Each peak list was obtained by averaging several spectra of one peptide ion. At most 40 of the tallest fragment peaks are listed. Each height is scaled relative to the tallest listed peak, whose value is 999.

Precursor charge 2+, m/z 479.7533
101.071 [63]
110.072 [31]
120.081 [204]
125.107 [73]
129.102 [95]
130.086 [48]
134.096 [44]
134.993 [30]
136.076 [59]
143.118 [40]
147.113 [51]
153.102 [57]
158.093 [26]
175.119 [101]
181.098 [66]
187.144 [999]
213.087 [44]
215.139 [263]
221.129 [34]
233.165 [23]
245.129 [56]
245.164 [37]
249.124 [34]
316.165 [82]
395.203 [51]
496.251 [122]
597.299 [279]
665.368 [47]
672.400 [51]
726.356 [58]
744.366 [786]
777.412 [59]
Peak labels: 175.119 [y1+]; 395.203 [y3+]; 496.251 [y4+]; 597.299 [y5+]; 744.366 [y6+]; 215.139 [b2+]; 158.093 [y1-NH3+]; 726.356 [y6-H2O+]; 187.144 [a2+]; 221.129 [internal-FT-CO]; 249.124 [internal-FT]; 120.081 [imm F]; 136.076 [imm Y]
Candidate sequences:
- TLFTTGYR | 99%
Molecular formula: C44H67N11O13
Calculated mass: 957.4920 Da
Bond coverage: 5 of 7
Protein's organism: Escherichia coli

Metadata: Sampled organism(s): Escherichia coli. Peptide fragmentation: HCD.